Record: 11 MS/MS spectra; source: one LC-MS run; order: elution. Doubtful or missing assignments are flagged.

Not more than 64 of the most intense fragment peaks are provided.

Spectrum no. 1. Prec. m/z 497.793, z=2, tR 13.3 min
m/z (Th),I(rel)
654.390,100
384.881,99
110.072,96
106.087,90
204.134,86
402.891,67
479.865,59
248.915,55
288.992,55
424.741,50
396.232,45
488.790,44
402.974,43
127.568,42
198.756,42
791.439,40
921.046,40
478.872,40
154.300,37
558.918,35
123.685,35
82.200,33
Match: LRALAEHGK
Est. probability: 90%
Protein's organism: Bacillus atrophaeus
Interpreted peaks: 110.072 H immonium; 204.134 y2; 396.232 b7²⁺; 424.741 b8²⁺; 488.790 precursor-H2O²⁺; 654.390 b6; 791.439 b7

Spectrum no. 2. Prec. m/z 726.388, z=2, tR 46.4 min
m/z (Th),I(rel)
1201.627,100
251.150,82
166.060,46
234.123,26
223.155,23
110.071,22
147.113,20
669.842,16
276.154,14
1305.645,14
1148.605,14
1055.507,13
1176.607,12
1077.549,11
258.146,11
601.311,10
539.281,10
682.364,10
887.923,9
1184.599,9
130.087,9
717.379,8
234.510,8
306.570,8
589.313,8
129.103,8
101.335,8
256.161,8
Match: IHPARIEEMVEK
Est. probability: 90%
Protein's organism: Bacillus atrophaeus
Interpreted peaks: 110.071 H immonium; 129.103 y1-H2O; 130.087 y1-NH3; 147.113 y1; 223.155 a2; 251.150 b2; 258.146 y2-H2O; 276.154 y2; 539.281 b9²⁺; 601.311 y10²⁺; 669.842 y11²⁺; 717.379 precursor-H2O²⁺; 1077.549 b9; 1176.607 b10; 1184.599 y10-NH3; 1201.627 y10; 1305.645 b11

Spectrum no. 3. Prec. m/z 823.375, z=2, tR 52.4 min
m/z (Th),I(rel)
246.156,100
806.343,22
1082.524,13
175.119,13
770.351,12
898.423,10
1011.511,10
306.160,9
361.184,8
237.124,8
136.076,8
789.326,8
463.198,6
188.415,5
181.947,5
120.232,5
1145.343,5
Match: GMDM(ox)IALQGSEAGGHR
Est. probability: 45%
Other contenders: GM(ox)DMIALQGSEAGGHR [40%]
Localization is not certain.
Protein's organism: Bacillus atrophaeus
Interpreted peaks for the first candidate: 175.119 y1; 770.351 y8; 898.423 y9; 1011.511 y10; 1082.524 y11

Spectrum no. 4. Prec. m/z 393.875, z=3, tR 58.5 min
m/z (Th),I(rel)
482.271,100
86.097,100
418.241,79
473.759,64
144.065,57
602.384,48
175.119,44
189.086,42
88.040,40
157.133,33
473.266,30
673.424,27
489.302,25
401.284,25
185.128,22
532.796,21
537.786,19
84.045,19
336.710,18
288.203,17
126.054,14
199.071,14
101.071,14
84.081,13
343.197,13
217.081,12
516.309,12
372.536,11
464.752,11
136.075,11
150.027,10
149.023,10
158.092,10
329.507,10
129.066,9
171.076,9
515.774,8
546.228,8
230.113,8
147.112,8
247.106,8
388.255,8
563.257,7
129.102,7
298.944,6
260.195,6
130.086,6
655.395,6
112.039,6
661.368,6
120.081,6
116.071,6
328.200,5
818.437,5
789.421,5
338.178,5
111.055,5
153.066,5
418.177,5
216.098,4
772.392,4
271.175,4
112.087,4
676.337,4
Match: DTQYRDLLR
Est. probability: 99%
Protein's organism: Bacillus atrophaeus
Interpreted peaks: 84.045 Q-NH3 immonium; 86.097 L/I immonium; 88.040 a1; 101.071 Q immonium; 112.087 R-NH3 immonium; 136.075 Y immonium; 158.092 y1-NH3; 175.119 y1; 189.086 a2; 199.071 b2-H2O; 217.081 b2; 230.113 int. TQ; 271.175 y2-NH3; 288.203 y2; 328.200 y5-NH3²⁺; 336.710 y5²⁺; 401.284 y3; 418.241 y6²⁺; 473.266 y7-H2O²⁺; 473.759 y7-NH3²⁺; 482.271 y7²⁺; 516.309 y4; 532.796 y8²⁺; 563.257 int. QYRD

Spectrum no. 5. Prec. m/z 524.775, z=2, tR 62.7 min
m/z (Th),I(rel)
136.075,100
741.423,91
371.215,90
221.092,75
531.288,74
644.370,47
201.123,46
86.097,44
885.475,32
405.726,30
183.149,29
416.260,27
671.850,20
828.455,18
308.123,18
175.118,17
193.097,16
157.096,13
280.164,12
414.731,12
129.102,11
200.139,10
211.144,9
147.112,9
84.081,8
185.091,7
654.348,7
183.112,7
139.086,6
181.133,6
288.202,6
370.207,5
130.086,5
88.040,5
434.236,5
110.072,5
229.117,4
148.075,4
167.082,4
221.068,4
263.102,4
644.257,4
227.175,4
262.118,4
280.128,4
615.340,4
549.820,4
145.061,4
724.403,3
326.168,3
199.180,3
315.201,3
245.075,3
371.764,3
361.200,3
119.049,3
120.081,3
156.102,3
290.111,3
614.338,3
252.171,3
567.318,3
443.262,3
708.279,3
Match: YGSPIDQIR
Est. probability: 99%
Protein's organism: Bacillus atrophaeus
Interpreted peaks: 86.097 L/I immonium; 88.040 D immonium; 136.075 Y immonium; 145.061 int. GS; 157.096 int. SP-CO; 167.082 int. SP-H2O; 175.118 y1; 183.149 int. PI-CO; 185.091 int. SP; 193.097 a2; 201.123 int. ID-CO; 211.144 int. PI; 221.092 b2; 229.117 int. ID; 280.128 a3; 288.202 y2; 290.111 b3-H2O; 308.123 b3; 326.168 int. PID; 371.215 y6²⁺; 405.726 y7-H2O²⁺; 414.731 y7²⁺; 416.260 y3; 434.236 y8-H2O²⁺; 531.288 y4; 644.370 y5; 724.403 y6-NH3; 741.423 y6; 828.455 y7; 885.475 y8

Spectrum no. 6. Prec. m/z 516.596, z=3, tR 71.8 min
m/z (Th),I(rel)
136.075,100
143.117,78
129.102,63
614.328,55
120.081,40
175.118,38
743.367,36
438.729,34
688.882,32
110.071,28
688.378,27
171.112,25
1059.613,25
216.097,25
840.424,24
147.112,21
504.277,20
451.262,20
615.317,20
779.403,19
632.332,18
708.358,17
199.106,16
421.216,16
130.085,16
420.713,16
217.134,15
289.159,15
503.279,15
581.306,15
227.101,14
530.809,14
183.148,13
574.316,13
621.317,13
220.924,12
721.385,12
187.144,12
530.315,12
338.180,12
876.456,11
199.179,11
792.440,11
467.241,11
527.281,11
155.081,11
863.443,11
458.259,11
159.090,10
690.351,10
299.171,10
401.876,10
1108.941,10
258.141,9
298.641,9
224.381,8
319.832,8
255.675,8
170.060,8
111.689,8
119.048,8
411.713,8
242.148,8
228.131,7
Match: KDTIYSPEYLYR
Est. probability: 99%
Protein's organism: Bacillus atrophaeus
Interpreted peaks: 136.075 Y immonium; 175.118 y1; 227.101 b2-NH3; 338.180 y2; 411.713 y6-H2O²⁺; 420.713 y6²⁺; 421.216 y6²⁺ M+1; 451.262 y3; 458.259 b4; 614.328 y4; 621.317 b5; 690.351 b6-H2O; 708.358 b6; 743.367 y5; 840.424 y6
Likely interfering peptide: AVTNTPIKFAGLGEK (3+, m/z 515.96): 147.112 y1; 171.112 b2; 503.279 y5; 574.316 y6; 721.385 y7; 1059.613 y10

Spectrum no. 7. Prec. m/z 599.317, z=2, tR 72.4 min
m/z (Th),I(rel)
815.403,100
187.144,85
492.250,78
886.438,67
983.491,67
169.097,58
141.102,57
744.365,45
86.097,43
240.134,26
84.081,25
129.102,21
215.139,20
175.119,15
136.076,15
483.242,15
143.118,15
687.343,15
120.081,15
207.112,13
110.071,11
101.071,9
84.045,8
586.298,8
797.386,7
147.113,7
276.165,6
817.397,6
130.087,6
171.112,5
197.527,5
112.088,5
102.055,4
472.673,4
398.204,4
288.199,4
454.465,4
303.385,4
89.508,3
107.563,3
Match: TLPAAGTYTFR
Est. probability: 99%
Protein's organism: Bacillus atrophaeus
Interpreted peaks: 86.097 L/I immonium; 112.088 R-NH3 immonium; 120.081 F immonium; 136.076 Y immonium; 141.102 int. PA-CO; 169.097 int. PA; 175.119 y1; 187.144 a2; 215.139 b2; 240.134 int. PAA; 398.204 int. PAAGT; 483.242 y9-H2O²⁺; 492.250 y9²⁺; 586.298 y4; 687.343 y5; 744.365 y6; 797.386 y7-H2O; 815.403 y7; 886.438 y8; 983.491 y9

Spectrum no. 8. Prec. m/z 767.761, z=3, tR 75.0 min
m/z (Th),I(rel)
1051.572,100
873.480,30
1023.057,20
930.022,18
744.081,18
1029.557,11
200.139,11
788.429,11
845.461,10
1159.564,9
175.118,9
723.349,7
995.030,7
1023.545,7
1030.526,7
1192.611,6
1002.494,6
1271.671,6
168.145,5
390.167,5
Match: AKGGELGINIRYPVTAGSQTIR
Est. probability: 90%
Protein's organism: Bacillus atrophaeus
Interpreted peaks: 175.118 y1; 200.139 b2; 744.081 y21³⁺; 788.429 y14²⁺; 873.480 y16²⁺; 930.022 y17²⁺; 1023.057 y19²⁺; 1029.557 y10; 1051.572 y20²⁺; 1192.611 y11

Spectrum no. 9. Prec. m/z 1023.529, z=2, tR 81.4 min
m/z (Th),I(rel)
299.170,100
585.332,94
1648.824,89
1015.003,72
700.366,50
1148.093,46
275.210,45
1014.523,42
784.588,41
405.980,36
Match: LGQVNEETKYALDYFKK
Est. probability: 90%
Protein's organism: Bacillus atrophaeus
Interpreted peaks: 275.210 y2; 299.170 b3; 585.332 y4; 700.366 y5; 1014.523 precursor-H2O²⁺; 1015.003 precursor-NH3²⁺; 1648.824 y13

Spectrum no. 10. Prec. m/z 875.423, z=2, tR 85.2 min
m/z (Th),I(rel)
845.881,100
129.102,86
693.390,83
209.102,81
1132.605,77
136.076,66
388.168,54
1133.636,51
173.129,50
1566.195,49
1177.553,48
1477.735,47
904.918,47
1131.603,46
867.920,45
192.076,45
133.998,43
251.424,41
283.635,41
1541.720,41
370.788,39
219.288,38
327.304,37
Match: AHPDQFQLVSM(ox)TFGR
Est. probability: 60%
Interpreted peaks: 209.102 b2; 1477.735 y13-CH4SO; 1541.720 y13

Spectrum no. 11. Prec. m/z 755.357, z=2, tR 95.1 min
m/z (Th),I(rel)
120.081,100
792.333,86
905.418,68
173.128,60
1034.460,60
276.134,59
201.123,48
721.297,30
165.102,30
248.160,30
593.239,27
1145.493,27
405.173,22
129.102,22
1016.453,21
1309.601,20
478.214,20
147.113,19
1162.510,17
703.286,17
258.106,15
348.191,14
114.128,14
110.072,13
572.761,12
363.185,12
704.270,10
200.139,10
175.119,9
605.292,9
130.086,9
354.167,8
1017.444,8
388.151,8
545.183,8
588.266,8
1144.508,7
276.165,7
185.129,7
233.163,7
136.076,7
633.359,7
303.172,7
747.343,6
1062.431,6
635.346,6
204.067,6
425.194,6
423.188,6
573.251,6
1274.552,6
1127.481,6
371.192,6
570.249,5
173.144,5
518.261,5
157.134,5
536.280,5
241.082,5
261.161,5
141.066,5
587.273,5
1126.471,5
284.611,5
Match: SLFQELAQDDDTK
Est. probability: 99%
Protein's organism: Bacillus atrophaeus
Interpreted peaks: 120.081 F immonium; 129.102 y1-H2O; 130.086 y1-NH3; 147.113 y1; 157.134 int. LA-CO; 173.128 a2; 185.129 int. LA; 201.123 b2; 233.163 int. LF-CO; 248.160 y2; 258.106 int. QE; 261.161 int. LF; 276.134 int. FQ; 348.191 b3; 363.185 y3; 371.192 int. QEL; 405.173 int. FQE; 478.214 y4; 518.261 int. LFQE; 572.761 y10-H2O²⁺; 573.251 y10-NH3²⁺; 588.266 b5-NH3; 593.239 y5; 605.292 b5; 703.286 y6-H2O; 704.270 y6-NH3; 721.297 y6; 792.333 y7; 905.418 y8; 1016.453 y9-H2O; 1017.444 y9-NH3; 1034.460 y9; 1144.508 y10-H2O; 1145.493 y10-NH3; 1162.510 y10

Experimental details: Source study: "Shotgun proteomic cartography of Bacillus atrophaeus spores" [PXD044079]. The biological source of the sample is Bacillus atrophaeus ATCC 9372. Sample conditions: strain: ATCC 9372; material: spores; extract: SDS-PAGE single band, trypsin digest. Cleaved with trypsin. Spectrometer: Q Exactive HF.